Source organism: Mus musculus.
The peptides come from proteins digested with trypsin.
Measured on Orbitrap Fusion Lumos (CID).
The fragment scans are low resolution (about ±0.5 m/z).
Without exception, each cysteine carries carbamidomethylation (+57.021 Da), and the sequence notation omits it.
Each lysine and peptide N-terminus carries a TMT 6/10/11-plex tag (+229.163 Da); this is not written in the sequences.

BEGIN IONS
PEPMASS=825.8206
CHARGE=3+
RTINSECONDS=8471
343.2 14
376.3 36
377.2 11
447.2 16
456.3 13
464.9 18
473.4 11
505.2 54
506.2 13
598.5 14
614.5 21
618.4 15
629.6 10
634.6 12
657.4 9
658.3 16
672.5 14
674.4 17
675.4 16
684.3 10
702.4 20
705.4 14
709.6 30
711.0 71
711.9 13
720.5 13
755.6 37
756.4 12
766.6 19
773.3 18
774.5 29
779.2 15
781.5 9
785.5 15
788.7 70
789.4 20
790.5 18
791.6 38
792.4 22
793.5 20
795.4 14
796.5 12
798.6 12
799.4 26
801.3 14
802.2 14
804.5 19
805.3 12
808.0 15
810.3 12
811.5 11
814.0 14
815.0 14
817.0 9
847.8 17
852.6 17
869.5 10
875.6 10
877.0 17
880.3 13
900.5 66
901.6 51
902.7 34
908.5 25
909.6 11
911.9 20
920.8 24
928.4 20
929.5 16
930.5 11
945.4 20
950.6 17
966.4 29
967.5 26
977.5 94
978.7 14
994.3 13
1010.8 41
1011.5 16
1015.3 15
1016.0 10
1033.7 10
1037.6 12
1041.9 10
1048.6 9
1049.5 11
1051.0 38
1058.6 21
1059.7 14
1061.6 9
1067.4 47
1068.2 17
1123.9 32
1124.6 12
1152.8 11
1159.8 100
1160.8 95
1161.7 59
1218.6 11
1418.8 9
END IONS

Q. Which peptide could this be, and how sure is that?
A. LISETTAICKPEQVAK
Certainty: 99%

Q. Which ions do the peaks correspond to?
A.
mz,ion
788.7,b10++
900.5,y6
1067.4,y15++
1010.8,y14++
1051.0,b15++
376.3,y1
709.6,y8++
1058.6,b8
773.3,b5
674.4,y4
447.2,y2
1015.3,b14++
785.5,y5-H2O
1059.7,b8 M+1
343.2,b1
672.5,b4
456.3,b2
377.2,y1 M+1
1218.6,b9
629.6,y7++
657.4,y4-NH3

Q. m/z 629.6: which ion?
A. What appears at m/z 629.6 is y7++, namely the last 7 residues (KPEQVAK), charge 2+.

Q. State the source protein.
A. 3-ketodihydrosphingosine reductase (Kdsr, Q6GV12), residues 237 to 252.

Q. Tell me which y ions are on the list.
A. y1, y2, y4, y6, y7, y8, y14 and y15.

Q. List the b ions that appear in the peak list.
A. b1, b2, b4, b5, b8, b9, b10, b14 and b15.